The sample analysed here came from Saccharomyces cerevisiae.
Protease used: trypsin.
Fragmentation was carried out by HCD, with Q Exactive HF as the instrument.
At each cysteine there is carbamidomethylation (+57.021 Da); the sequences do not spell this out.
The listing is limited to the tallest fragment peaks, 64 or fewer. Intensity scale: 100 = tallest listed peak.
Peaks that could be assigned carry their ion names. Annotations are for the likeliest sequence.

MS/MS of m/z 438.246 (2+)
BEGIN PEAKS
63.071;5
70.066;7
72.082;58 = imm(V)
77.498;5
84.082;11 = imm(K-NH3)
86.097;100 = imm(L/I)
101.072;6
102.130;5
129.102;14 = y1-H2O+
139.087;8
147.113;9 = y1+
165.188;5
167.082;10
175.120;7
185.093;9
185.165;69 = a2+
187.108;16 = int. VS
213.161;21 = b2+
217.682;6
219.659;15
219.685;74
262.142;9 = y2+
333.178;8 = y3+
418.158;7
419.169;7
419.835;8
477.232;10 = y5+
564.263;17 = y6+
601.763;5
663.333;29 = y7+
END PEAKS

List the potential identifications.
VIVSGSADK (confidence 0.99)

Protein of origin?
F-box protein MET30 (MET30, P39014), residues 394 to 402.